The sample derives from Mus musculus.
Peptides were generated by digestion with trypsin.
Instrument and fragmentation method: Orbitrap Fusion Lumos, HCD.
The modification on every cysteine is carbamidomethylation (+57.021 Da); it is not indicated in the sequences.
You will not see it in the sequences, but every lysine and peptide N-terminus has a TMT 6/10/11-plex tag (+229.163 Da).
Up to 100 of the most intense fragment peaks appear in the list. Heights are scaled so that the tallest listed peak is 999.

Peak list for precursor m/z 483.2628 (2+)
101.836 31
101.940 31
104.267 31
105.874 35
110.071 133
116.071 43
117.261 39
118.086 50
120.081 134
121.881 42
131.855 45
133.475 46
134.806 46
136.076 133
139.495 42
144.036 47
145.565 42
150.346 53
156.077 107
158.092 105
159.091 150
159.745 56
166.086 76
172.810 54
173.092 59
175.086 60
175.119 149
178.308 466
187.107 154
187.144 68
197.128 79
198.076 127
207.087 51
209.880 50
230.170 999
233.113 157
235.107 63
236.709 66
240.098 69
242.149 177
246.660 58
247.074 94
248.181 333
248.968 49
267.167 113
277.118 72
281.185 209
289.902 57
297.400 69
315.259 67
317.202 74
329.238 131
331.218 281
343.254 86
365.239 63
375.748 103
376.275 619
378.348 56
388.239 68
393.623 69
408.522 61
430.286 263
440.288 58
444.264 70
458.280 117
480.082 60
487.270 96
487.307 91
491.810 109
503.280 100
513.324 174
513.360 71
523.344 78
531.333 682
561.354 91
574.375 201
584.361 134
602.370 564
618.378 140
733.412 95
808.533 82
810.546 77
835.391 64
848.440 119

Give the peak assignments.
118.086 y1; 230.170 tag ion; 233.113 y2; 331.218 b1; 430.286 b2; 513.324 b3-H2O; 531.333 b3; 574.375 a4; 584.361 b4-H2O; 602.370 b4; 733.412 b5; 848.440 b6

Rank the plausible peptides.
1. TVTAMDV | 98%

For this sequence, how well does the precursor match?
By calculation the m/z is 483.2624, which means an error of +0.9 ppm.